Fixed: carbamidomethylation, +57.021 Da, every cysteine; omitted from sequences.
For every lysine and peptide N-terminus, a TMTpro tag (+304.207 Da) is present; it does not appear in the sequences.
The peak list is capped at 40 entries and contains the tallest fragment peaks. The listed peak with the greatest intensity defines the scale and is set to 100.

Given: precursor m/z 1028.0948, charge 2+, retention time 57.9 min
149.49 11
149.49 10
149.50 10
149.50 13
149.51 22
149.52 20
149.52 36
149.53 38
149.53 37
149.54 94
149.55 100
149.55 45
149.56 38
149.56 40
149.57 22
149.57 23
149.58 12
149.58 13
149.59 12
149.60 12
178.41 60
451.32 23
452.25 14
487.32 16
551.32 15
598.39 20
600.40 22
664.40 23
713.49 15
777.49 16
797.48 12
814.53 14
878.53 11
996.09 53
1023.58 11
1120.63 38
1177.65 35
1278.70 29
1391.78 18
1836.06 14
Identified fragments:
mz,ion
996.09,precursor-CH4SO²⁺
1120.63,y(7)
1177.65,y(8)
1278.70,y(9)
664.40,b(3)
451.32,y(1)
600.40,b(3)-CH4SO
598.39,y(2)
1391.78,y(10)
487.32,b(2)-CH4SO
777.49,b(4)
713.49,b(4)-CH4SO
551.32,b(2)
814.53,b(5)-CH4SO
452.25,b(1)
797.48,y(4)
878.53,b(5)
1023.58,y(6)
Match: M[Oxidation]VIITGPPEAQFK
Probability correct: 99%
Monoisotopic mass: 2054.1731 Da
Explained intensity: 36%
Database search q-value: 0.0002

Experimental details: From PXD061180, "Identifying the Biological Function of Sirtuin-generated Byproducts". Taxon: Homo sapiens. The sample: strain: HCT116; material: cell lysate; extract: soluble fraction after 48-58 °C heat gradient; multiplexed treatments: water control, O-acetyl-ADP-ribose, ADP-ribose, nicotinamide, NAD, AMP (1 mM each). Enzyme: trypsin. How were the spectra acquired? On Orbitrap Fusion Lumos, using HCD.